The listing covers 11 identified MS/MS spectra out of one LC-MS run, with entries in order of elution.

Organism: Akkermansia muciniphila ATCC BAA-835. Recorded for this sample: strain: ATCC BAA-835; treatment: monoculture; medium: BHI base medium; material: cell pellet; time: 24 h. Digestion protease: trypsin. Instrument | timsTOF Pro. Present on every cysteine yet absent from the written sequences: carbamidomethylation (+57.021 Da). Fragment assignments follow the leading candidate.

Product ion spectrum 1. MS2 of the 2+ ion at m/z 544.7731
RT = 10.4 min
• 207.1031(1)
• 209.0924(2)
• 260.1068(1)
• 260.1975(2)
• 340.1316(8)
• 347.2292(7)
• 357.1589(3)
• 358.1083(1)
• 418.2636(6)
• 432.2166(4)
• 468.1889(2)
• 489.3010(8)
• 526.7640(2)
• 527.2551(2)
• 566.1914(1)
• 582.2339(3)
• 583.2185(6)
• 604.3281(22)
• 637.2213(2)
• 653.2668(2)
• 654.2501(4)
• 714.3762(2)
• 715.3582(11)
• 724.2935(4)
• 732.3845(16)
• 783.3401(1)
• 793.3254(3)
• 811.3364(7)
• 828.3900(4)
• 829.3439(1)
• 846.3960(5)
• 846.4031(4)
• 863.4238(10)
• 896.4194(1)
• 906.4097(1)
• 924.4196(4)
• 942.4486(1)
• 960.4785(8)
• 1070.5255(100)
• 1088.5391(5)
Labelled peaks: [(260.20, "y2+"), (347.23, "y3+"), (418.26, "y4+"), (489.30, "y5+"), (604.33, "y6+"), (732.38, "y7+"), (863.42, "y8+"), (432.22, "y8++"), (960.48, "y9+"), (357.16, "b3+"), (829.34, "b8+"), (714.38, "y7-H2O+"), (715.36, "y7-NH3+"), (846.40, "y8-NH3+"), (209.09, "b2-NH3+"), (340.13, "b3-NH3+"), (468.19, "b4-NH3+"), (582.23, "b5-H2O+"), (583.22, "b5-NH3+"), (653.27, "b6-H2O+"), (654.25, "b6-NH3+"), (811.34, "b8-H2O+"), (924.42, "b9-H2O+"), (1088.54, "precursor+"), (260.11, "int(MQ)")]
What it could be: {"QPMQDAASLK": 0.99}

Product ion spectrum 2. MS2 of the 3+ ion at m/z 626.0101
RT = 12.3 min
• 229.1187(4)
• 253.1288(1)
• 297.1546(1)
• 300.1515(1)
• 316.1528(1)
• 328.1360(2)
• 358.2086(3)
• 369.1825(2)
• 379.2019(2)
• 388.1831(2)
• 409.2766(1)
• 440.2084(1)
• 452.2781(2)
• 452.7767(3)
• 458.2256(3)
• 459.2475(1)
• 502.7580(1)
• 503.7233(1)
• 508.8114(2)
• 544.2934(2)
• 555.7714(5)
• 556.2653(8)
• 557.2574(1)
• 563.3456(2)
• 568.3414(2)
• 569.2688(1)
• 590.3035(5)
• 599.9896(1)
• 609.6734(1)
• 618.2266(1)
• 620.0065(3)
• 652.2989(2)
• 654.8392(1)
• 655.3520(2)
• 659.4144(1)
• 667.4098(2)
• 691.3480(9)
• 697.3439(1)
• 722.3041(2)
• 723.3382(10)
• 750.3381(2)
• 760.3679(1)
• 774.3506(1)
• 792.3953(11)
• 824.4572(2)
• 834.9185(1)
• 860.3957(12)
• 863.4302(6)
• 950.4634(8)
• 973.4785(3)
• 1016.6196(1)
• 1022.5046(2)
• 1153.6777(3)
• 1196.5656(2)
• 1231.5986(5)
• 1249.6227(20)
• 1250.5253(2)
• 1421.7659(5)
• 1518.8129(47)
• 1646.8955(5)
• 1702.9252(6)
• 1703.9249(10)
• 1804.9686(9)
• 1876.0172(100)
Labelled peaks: [(652.30, "y5+"), (723.34, "y6+"), (860.40, "y7+"), (973.48, "y8+"), (555.77, "y9++"), (654.84, "y11++"), (1421.77, "y12+"), (1518.81, "y13+"), (1646.90, "y14+"), (1703.92, "y15+"), (1804.97, "y16+"), (358.21, "b4+"), (568.34, "b6+"), (667.41, "b7+"), (1016.62, "b10+"), (508.81, "b10++"), (1153.68, "b11+"), (620.01, "precursor-H2O+++"), (1876.02, "precursor+"), (409.28, "int(PLVV)")]
What it could be: {"ATGKPLVVHLHASQFDR": 0.99}

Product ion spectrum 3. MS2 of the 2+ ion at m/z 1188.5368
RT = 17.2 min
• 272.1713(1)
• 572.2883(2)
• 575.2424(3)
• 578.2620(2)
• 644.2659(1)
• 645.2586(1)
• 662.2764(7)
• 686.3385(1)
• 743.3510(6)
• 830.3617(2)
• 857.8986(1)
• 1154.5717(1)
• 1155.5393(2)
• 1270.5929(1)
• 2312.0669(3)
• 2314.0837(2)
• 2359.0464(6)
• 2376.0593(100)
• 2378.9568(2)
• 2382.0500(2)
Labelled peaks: [(272.17, "y2+"), (572.29, "y4+"), (686.34, "y5+"), (743.35, "y6+"), (1154.57, "y10+"), (857.90, "y15++"), (575.24, "b5+"), (662.28, "b6+"), (830.36, "b8+"), (644.27, "b6-H2O+"), (645.26, "b6-NH3+"), (2376.06, "precursor+")]
What it could be: {"M[+15.9949]QIDASPANYDPNSIGNNWPR": 0.90}

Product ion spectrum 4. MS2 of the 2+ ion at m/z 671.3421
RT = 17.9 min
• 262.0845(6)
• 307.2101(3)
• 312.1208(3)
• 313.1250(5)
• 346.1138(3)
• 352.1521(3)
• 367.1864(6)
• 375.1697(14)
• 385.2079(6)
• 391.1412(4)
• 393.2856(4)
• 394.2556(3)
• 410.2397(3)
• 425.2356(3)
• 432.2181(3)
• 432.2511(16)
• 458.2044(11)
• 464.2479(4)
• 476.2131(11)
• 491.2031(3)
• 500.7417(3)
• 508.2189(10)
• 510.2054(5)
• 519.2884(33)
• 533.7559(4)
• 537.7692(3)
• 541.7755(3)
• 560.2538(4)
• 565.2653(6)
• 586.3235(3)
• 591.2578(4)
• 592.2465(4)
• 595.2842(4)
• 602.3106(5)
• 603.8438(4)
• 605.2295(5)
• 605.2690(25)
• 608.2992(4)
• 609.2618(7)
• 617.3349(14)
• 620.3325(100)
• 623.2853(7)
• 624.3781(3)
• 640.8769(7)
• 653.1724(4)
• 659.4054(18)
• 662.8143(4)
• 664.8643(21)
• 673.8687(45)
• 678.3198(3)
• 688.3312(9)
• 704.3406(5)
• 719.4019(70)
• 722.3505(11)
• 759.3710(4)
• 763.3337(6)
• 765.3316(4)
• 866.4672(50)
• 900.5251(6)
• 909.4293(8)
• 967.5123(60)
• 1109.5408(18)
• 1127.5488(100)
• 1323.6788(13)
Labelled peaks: [(432.25, "y4+"), (519.29, "y5+"), (620.33, "y6+"), (719.40, "y7+"), (866.47, "y8+"), (967.51, "y9+"), (1127.55, "y10+"), (375.17, "b3+"), (476.21, "b4+"), (623.29, "b5+"), (722.35, "b6+"), (602.31, "y6-H2O+"), (1109.54, "y10-H2O+"), (458.20, "b4-H2O+"), (605.27, "b5-H2O+"), (704.34, "b6-H2O+"), (595.28, "a5+"), (262.08, "int(CT)"), (508.22, "int(CTFV)")]
What it could be: {"TICTFVTSSIGR": 0.99}

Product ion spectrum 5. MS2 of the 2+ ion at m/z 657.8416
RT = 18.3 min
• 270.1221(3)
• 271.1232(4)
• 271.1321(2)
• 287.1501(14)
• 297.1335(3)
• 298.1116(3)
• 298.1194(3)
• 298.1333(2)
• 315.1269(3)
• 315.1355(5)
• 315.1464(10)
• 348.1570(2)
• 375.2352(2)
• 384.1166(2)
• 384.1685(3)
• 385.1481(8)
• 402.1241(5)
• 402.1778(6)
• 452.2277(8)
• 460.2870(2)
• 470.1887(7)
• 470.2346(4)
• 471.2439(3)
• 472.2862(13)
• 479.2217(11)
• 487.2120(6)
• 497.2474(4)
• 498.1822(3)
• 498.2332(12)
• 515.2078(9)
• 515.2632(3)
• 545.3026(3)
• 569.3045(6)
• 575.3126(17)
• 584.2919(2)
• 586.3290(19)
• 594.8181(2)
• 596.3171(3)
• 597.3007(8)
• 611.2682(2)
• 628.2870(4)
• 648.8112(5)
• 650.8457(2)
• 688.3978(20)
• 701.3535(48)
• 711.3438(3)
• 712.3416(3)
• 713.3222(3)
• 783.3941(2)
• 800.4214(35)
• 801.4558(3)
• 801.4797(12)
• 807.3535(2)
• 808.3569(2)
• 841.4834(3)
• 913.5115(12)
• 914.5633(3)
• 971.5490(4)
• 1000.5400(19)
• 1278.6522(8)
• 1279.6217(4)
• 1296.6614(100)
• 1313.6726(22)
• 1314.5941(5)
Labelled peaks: [(375.24, "y3+"), (472.29, "y4+"), (586.33, "y5+"), (701.35, "y6+"), (800.42, "y7+"), (913.51, "y8+"), (1000.54, "y9+"), (315.15, "b2+"), (402.18, "b3+"), (515.26, "b4+"), (569.30, "y5-NH3+"), (783.39, "y7-NH3+"), (297.13, "b2-H2O+"), (298.12, "b2-NH3+"), (384.17, "b3-H2O+"), (385.15, "b3-NH3+"), (497.25, "b4-H2O+"), (498.23, "b4-NH3+"), (596.32, "b5-H2O+"), (597.30, "b5-NH3+"), (711.34, "b6-H2O+"), (712.34, "b6-NH3+"), (287.15, "a2+")]
What it could be: {"QWSLVDNPSLR": 0.99}

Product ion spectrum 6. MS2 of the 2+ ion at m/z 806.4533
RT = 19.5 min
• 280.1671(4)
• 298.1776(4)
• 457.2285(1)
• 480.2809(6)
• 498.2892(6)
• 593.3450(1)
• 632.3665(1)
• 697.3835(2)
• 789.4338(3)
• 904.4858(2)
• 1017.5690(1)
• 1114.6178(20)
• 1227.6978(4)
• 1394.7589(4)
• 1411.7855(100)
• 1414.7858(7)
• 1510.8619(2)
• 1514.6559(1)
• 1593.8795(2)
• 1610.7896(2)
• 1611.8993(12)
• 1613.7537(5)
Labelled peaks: [(632.37, "y6+"), (904.49, "y9+"), (1017.57, "y10+"), (1114.62, "y11+"), (1227.70, "y12+"), (1411.79, "y14+"), (1510.86, "y15+"), (298.18, "b3+"), (498.29, "b5+"), (1394.76, "y14-NH3+"), (697.38, "y14-H2O++"), (280.17, "b3-H2O+"), (480.28, "b5-H2O+"), (1611.90, "precursor+")]
What it could be: {"TVPSLPLNGTTVIGSR": 0.99}

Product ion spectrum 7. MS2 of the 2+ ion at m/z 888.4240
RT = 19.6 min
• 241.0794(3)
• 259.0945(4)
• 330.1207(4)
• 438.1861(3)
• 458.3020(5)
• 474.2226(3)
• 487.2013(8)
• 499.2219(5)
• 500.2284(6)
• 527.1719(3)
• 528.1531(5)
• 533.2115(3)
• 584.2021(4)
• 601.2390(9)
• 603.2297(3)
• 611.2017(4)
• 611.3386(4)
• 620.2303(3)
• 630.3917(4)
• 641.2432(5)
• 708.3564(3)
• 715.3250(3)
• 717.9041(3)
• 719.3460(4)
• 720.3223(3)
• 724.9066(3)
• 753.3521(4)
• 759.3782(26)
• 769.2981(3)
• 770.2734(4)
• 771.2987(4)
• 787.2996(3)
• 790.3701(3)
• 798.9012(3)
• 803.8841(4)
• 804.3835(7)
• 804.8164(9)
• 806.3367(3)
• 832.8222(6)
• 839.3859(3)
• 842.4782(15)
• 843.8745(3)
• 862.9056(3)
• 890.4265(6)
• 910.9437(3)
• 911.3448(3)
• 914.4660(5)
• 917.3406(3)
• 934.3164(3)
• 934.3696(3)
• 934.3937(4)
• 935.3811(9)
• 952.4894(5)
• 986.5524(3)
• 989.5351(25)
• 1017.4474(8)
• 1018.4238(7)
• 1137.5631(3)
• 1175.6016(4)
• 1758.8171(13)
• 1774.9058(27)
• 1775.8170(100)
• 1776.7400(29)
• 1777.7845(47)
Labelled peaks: [(458.30, "y4+"), (630.39, "y6+"), (842.48, "y8+"), (989.54, "y9+"), (1175.60, "y11+"), (759.38, "y14++"), (259.09, "b2+"), (487.20, "b4+"), (601.24, "b5+"), (787.30, "b7+"), (934.37, "b8+"), (241.08, "b2-H2O+"), (641.24, "b6-NH3+"), (769.30, "b7-H2O+"), (770.27, "b7-NH3+"), (917.34, "b8-NH3+"), (611.34, "int(PDTALL)")]
What it could be: {"EEIDNGEFPDTALLGR": 0.90}

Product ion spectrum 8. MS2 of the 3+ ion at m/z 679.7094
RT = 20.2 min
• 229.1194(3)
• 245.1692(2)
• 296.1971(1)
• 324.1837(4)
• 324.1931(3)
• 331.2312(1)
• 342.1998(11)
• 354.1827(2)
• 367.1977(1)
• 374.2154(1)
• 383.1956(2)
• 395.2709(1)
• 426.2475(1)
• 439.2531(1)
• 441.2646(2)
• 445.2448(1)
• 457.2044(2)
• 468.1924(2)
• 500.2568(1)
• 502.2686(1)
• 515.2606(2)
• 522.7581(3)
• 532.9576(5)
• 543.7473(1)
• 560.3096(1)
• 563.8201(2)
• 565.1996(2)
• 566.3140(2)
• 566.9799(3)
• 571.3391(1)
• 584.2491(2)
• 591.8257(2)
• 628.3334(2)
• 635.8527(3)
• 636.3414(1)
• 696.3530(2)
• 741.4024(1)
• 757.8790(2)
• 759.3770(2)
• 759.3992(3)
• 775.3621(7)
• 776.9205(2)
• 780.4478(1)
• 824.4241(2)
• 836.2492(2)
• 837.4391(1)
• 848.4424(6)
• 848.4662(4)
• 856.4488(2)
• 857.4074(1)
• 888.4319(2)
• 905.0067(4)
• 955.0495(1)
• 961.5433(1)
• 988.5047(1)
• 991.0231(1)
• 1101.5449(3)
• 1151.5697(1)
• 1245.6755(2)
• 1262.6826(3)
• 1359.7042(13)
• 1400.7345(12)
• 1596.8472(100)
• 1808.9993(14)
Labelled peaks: [(759.40, "y7+"), (856.45, "y8+"), (591.83, "y11++"), (1400.73, "y13+"), (1596.85, "y15+"), (848.47, "y16++"), (1809.00, "y17+"), (905.01, "y17++"), (229.12, "b2+"), (342.20, "b3+"), (441.26, "b4+"), (741.40, "y7-H2O+"), (324.19, "b3-H2O+"), (837.44, "b8-H2O+"), (296.20, "int(VPV)")]
What it could be: {"EVIVPVMSGLRPPDTTAVR": 0.90}

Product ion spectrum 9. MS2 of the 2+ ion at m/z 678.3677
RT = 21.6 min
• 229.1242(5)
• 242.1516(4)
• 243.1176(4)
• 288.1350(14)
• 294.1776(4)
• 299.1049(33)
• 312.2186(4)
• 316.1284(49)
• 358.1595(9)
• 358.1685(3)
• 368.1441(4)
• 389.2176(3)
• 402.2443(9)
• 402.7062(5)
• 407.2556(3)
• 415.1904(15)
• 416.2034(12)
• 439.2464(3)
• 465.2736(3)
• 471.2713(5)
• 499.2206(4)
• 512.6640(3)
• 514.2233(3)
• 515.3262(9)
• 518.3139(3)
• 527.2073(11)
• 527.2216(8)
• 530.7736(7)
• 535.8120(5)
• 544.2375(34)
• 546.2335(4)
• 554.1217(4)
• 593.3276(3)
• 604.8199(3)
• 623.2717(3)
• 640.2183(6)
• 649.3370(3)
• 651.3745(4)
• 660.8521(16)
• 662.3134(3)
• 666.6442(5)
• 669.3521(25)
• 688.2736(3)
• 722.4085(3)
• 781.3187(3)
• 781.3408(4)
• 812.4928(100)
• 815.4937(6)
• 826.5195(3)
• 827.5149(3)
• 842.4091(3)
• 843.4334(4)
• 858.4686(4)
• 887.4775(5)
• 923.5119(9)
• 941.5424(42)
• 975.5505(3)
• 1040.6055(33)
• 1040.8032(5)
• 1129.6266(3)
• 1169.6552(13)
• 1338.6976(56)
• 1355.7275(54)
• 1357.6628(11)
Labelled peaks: [(402.24, "y4+"), (515.33, "y5+"), (812.49, "y8+"), (941.54, "y9+"), (471.27, "y9++"), (1040.61, "y10+"), (1169.66, "y11+"), (316.13, "b2+"), (415.19, "b3+"), (544.24, "b4+"), (623.27, "b5-H2O+"), (288.14, "a2+"), (669.35, "precursor-H2O++"), (1355.73, "precursor+"), (358.16, "int(EVE)")]
What it could be: {"WEVEPSLLAGVR": 0.99}

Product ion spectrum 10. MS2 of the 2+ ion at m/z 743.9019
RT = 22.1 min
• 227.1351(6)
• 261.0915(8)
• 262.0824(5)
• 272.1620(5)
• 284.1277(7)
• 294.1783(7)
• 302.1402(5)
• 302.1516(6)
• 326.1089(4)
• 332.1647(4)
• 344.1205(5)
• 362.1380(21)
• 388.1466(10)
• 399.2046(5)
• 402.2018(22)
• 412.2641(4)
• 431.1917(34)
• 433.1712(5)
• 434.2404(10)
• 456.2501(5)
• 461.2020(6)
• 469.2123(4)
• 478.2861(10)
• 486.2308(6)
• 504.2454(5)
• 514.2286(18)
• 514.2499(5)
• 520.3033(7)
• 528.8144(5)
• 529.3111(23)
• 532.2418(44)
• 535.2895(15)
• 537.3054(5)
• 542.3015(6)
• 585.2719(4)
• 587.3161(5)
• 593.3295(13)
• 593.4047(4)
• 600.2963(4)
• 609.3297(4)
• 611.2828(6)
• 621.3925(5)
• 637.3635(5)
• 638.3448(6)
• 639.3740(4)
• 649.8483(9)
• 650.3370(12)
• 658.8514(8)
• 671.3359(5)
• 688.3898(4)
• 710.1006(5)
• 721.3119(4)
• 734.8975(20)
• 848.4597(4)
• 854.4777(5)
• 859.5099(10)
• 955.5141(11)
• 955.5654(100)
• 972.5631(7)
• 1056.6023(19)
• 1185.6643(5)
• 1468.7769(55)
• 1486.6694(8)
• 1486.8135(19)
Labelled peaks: [(434.24, "y4+"), (535.29, "y5+"), (955.57, "y9+"), (478.29, "y9++"), (1056.60, "y10+"), (528.81, "y10++"), (1185.66, "y11+"), (593.33, "y11++"), (658.85, "y12++"), (302.15, "b3+"), (431.19, "b4+"), (532.24, "b5+"), (520.30, "y10-NH3++"), (649.85, "y12-H2O++"), (650.34, "y12-NH3++"), (514.23, "b5-H2O+"), (611.28, "b6-H2O+"), (504.25, "a5+"), (734.90, "precursor-H2O++"), (261.09, "int(ME)"), (332.16, "int(TVM)"), (362.14, "int(MET)"), (461.20, "int(VMET)"), (542.30, "int(PLTVM)"), (621.39, "int(PIPLTV)")]
What it could be: {"AVMETPIPLTVMGK": 0.90}

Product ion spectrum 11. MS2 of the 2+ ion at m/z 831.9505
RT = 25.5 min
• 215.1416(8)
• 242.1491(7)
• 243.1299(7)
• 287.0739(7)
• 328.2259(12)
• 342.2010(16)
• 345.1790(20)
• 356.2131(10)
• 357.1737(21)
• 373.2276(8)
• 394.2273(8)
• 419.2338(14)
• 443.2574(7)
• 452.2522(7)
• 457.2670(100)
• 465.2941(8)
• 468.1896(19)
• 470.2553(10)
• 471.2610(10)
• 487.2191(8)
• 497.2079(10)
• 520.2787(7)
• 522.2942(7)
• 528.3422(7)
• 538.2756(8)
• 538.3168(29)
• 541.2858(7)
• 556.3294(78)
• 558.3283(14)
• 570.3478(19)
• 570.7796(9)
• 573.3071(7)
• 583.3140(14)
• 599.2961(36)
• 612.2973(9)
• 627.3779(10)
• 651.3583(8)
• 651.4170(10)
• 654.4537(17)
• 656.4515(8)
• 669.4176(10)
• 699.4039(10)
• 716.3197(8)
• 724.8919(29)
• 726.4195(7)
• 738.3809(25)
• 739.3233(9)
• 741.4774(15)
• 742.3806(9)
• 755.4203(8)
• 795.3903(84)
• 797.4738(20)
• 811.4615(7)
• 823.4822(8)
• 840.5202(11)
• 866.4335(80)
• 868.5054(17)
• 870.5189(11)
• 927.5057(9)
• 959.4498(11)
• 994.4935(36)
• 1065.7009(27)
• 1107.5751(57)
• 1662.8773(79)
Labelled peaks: [(522.29, "y4+"), (738.38, "y6+"), (795.39, "y7+"), (866.43, "y8+"), (994.49, "y9+"), (1107.58, "y10+"), (724.89, "y13++"), (215.14, "b2+"), (328.23, "b3+"), (457.27, "b4+"), (556.33, "b5+"), (669.42, "b6+"), (797.47, "b7+"), (868.51, "b8+"), (538.32, "b5-H2O+"), (651.42, "b6-H2O+"), (840.52, "a8+"), (242.15, "int(LQ)"), (342.20, "int(LEV)")]
What it could be: {"TLLEVLQAGTDYLAR": 0.99}